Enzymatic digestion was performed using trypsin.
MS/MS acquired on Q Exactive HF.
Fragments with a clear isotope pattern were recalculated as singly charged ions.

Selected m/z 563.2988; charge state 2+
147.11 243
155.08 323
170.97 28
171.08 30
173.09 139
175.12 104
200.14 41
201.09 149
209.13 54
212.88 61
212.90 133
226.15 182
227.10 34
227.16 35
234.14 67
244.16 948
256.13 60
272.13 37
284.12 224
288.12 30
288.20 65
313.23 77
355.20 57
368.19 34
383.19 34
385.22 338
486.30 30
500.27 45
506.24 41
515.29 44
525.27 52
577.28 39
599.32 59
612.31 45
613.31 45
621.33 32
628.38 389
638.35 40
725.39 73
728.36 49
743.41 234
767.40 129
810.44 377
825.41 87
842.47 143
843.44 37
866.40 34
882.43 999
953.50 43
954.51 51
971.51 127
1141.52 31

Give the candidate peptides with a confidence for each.
GPEVDIRDPK
Estimated probability: 99%

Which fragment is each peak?
147.11 [y1] | 244.16 [y2] | 515.29 [y4] | 628.38 [y5] | 743.41 [y6] | 842.47 [y7] | 971.51 [y8] | 155.08 [b2] | 284.12 [b3] | 383.19 [b4] | 767.40 [b7] | 882.43 [b8] | 226.15 [y2-H2O] | 725.39 [y6-H2O] | 953.50 [y8-H2O] | 256.13 [a3] | 355.20 [a4] | 227.10 [internal PE] | 272.13 [internal RD] | 385.22 [internal DIR] | 954.51 [y8-H2O M+1]

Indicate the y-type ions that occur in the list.
y1, y2, y4, y5, y6, y7 and y8.

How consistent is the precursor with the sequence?
With a calculated m/z of 563.2986, the error comes to +0.4 ppm.